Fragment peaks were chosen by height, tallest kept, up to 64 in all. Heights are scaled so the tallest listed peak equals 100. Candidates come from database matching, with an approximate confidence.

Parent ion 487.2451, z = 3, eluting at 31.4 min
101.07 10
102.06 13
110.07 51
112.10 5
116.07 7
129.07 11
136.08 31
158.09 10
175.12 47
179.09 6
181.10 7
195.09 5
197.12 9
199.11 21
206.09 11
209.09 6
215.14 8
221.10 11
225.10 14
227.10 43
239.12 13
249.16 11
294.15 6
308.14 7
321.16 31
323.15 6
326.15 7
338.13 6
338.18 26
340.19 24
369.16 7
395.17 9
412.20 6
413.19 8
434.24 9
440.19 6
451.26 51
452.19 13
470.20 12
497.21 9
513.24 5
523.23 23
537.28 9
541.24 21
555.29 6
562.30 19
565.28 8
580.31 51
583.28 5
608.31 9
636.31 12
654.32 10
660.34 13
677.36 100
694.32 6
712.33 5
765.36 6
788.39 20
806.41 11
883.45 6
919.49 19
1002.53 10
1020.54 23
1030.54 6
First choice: AGSSHTIEPEIYR
Estimated confidence: near certain, 99%
Modified residues: none | Formula: C63H98N18O22 | Intensity explained: 78% | Backbone bonds with an ion: 9 of 12 | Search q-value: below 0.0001 | Observed mass: 1458.713 Da | Order not fixed by the main ion series: A1-G2, S3-H5
Matched peaks: 101.07 = a2, 110.07 = imm. H, 129.07 = b2, 136.08 = imm. Y, 158.09 = y1-NH3, 175.12 = y1, 199.11 = internal EP-CO, 209.09 = internal EP-H2O, 215.14 = internal TI, 221.10 = internal HT-H2O, 225.10 = internal SH, 227.10 = internal EP, 239.12 = internal HT, 321.16 = y2-NH3, 338.18 = y2, 340.19 = internal IEP, 412.20 = a5, 434.24 = y3-NH3, 440.19 = b5, 451.26 = y3, 513.24 = a6, 523.23 = b6-H2O, 541.24 = b6, 562.30 = y4-H2O, 580.31 = y4, 636.31 = b7-H2O, 654.32 = b7, 660.34 = y5-NH3, 677.36 = y5, 765.36 = b8-H2O, 788.39 = y6-H2O, 806.41 = y6, 919.49 = y7, 1002.53 = y8-H2O, 1020.54 = y8

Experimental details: Species: Corynebacterium glutamicum ATCC 13032. The peptides result from digestion with trypsin. The spectra were recorded on TripleTOF 6600.